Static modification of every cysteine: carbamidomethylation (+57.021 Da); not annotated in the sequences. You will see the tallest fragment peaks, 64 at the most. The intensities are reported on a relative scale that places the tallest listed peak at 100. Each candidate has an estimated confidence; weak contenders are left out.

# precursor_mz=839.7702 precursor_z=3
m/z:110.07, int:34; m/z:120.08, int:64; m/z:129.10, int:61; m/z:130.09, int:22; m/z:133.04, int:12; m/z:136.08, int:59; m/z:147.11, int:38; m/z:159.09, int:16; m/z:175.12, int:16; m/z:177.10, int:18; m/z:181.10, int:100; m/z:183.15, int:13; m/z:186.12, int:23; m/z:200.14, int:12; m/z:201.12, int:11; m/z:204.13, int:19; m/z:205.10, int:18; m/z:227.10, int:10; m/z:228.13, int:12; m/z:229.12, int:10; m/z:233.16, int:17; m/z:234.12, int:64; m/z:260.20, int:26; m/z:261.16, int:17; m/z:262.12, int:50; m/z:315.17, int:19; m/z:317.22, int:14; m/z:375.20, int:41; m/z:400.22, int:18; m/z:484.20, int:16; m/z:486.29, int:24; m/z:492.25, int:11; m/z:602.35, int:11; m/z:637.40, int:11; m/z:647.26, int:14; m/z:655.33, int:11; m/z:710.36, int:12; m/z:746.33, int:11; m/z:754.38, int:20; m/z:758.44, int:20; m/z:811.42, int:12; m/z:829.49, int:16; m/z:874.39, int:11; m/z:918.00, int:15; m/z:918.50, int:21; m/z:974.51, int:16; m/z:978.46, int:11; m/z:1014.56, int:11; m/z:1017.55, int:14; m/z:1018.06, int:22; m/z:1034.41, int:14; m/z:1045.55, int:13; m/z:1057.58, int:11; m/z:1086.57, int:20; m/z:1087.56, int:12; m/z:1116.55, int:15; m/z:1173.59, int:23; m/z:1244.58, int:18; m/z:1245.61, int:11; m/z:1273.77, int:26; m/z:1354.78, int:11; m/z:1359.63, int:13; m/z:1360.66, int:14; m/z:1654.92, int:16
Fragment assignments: [(147.11, "y1 +K"), (260.20, "y2 +L"), (486.29, "y4 +PE"), (1273.77, "y11"), (637.40, "y11 2+"), (1017.55, "y17 2+"), (484.20, "b4"), (647.26, "b5 +Y"), (746.33, "b6 +V"), (874.39, "b7 +Q"), (1034.41, "b8 +C"), (129.10, "y1-H2O"), (130.09, "y1-NH3"), (110.07, "imm H"), (133.04, "imm C(cam)"), (136.08, "imm Y"), (1018.06, "y17 2+ isotope")]
Call: SCVHYVQCPLPPLRNPLPELK (prob. 90%)
Mods: only the fixed ones
Calculated mass: 2516.3032 Da
Intensity explained: 31%

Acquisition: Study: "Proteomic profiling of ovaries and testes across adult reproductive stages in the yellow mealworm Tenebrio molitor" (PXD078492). Sampled organism(s): Tenebrio molitor. Experimental condition: material: ovary; time: 1 days post-eclosion. Proteolysis was carried out with trypsin. Instrument: Q Exactive HF (fragmentation by HCD).